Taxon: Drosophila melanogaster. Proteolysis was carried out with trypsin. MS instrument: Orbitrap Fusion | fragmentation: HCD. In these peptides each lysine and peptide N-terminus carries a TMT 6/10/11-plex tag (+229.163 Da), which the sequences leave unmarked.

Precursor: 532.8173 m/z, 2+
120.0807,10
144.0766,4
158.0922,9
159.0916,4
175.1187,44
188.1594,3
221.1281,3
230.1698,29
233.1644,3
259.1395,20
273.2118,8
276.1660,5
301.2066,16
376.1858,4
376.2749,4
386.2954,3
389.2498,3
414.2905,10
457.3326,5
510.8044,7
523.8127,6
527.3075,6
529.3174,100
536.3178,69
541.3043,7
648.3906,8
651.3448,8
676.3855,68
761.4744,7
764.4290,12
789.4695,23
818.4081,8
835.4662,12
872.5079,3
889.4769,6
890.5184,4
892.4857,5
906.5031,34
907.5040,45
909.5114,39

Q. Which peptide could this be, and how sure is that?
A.
  ALDFITR, 99%

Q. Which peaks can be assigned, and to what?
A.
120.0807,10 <F immonium>
144.0766,4 <?>
158.0922,9 <y(1)-NH3>
159.0916,4 <?>
175.1187,44 <y(1)>
188.1594,3 <?>
221.1281,3 <?>
230.1698,29 <tag ion>
233.1644,3 <?>
259.1395,20 <y(2)-NH3>
273.2118,8 <a(1)>
276.1660,5 <y(2)>
301.2066,16 <b(1)>
376.1858,4 <int. LDF>
376.2749,4 <?>
386.2954,3 <a(2)>
389.2498,3 <y(3)>
414.2905,10 <b(2)>
457.3326,5 <?>
510.8044,7 <?>
523.8127,6 <p-H2O²⁺>
527.3075,6 <?>
529.3174,100 <b(3)>
536.3178,69 <y(4)>
541.3043,7 <?>
648.3906,8 <a(4)>
651.3448,8 <y(5)>
676.3855,68 <b(4)>
761.4744,7 <a(5)>
764.4290,12 <y(6)>
789.4695,23 <b(5)>
818.4081,8 <?>
835.4662,12 <?>
872.5079,3 <b(6)-H2O>
889.4769,6 <?>
890.5184,4 <b(6)>
892.4857,5 <?>
906.5031,34 <?>
907.5040,45 <?>
909.5114,39 <?>

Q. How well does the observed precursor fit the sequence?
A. Theory gives m/z 532.8187; the error is then -2.7 ppm.

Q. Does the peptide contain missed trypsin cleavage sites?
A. No, none.